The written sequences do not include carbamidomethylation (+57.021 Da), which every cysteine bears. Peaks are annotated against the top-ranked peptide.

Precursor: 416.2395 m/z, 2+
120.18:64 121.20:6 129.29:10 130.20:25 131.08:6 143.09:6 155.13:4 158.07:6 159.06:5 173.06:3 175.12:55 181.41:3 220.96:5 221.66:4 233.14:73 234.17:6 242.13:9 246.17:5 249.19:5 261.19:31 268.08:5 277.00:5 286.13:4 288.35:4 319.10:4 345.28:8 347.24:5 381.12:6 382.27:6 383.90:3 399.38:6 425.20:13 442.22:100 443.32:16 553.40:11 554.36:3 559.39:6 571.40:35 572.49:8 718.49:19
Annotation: 120.18 imm F | 158.07 y1-17 | 175.12 y1 | 221.66 y4^2 | 233.14 a2 | 261.19 b2 | 288.35 y2 | 345.28 y3 | 425.20 y4-17 | 442.22 y4 | 443.32 y4 iso1 | 553.40 y5-18 | 571.40 y5 | 572.49 y5 iso1 | 718.49 y6
Call: LFEPGIR
Reliability: very high, 99%
Lower-ranked matches: none in contention
Molecular formula: C39H62N10O10; Calculated monoisotopic mass: 830.4650 Da; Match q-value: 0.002; Organism: Methylorubrum extorquens; Measured neutral mass: 830.464 Da

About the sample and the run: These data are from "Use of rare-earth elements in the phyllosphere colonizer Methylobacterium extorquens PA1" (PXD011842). Sample: Methylorubrum extorquens PA1. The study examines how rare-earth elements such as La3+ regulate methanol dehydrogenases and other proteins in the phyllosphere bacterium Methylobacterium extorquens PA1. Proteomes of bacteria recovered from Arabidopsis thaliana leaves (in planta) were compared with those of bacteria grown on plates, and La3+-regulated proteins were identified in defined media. Sample conditions: strain: PA1; material: bacterial cells. The peptides come from proteins digested with trypsin. Mass spectrometer Orbitrap Fusion, fragmentation HCD. Expect fragment mass errors of up to 0.5 m/z.